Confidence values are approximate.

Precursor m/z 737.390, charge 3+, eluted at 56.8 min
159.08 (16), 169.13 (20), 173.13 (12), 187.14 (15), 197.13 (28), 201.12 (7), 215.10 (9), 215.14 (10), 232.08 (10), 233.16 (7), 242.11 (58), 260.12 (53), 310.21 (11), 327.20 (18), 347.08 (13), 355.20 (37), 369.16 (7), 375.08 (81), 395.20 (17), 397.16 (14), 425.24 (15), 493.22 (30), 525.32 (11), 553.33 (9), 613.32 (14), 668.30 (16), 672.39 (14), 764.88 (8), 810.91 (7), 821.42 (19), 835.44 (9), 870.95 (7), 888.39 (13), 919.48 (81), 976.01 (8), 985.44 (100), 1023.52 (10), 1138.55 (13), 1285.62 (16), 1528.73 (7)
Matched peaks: {"y(5)+": 525.32, "y(6)+": 672.39, "y(7)+": 835.44, "y(9)+": 1023.52, "y(10)+": 1138.55, "y(11)+": 1285.62, "y(13)+": 1528.73, "y(13)++": 764.88, "y(14)++": 821.42, "y(15)++": 870.95, "y(16)++": 919.48, "y(17)++": 976.01, "b(2)+": 159.08, "b(3)+": 260.12, "y(2)-NH3+": 201.12, "b(3)-H2O+": 242.11, "b(4)-H2O+": 355.20, "PV-CO internal": 169.13, "TL-CO internal": 187.14, "PV internal": 197.13, "TL internal": 215.14, "LPV internal": 310.21, "PVID internal": 425.24, "PVIDK internal": 553.33}
Assignment: SATLPVIDKFDSTYFGIHAK (0.99)
Monoisotopic mass: 2209.1419 Da | Intensity explained: 57% | Cleavages seen: 12 of 19 | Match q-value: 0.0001 | Protein: Fatty acid synthase (PSYICH_LOCUS3221, A0A9P0G9W7) | Protein positions: 54-73 | Precursor neutral mass: 2209.148 Da | Order taken from the database: S1-A2, D8-K9, S12-T13, G16-K20

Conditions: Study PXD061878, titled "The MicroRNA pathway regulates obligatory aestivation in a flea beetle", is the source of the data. In terms of species, the sample is from Psylliodes chrysocephalus. Conditions of this sample: material: whole body, adult females (pool of 4). For digestion, trypsin was used. Instrument: Q Exactive, HCD.